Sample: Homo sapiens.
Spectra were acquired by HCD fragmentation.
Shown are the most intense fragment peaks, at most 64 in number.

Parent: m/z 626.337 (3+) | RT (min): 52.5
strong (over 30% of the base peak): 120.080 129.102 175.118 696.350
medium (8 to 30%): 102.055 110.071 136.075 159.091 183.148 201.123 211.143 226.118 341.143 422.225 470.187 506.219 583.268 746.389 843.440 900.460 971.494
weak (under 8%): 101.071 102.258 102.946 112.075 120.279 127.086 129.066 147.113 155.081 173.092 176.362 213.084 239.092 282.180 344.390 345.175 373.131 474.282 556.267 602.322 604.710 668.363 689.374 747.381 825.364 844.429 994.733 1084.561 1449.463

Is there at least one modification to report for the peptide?
No, nothing to report.

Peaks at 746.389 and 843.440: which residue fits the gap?
The gap comes to 97.051. The residue that fits is proline (P), residue mass 97.053.

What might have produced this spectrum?
PQDELLPLAGPGSQWLR (confidence 99%)

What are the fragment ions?
101.071 = imm. Q, 102.055 = imm. E, 159.091 = imm. W, 175.118 = y1, 226.118 = b2, 282.180 = PLA internal, 341.143 = b3, 373.131 = QDE internal, 422.225 = y7(2+), 470.187 = b4, 474.282 = y3, 583.268 = b5, 689.374 = y5, 696.350 = b6, 746.389 = y6, 843.440 = y7, 900.460 = y8, 971.494 = y9

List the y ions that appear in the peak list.
y1, y3, y5, y6, y7, y8 and y9.

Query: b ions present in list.
b2, b3, b4, b5 and b6.

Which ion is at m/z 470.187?
You are looking at b4 at m/z 470.187, which corresponds to the first 4 residues (PQDE), charge 1+.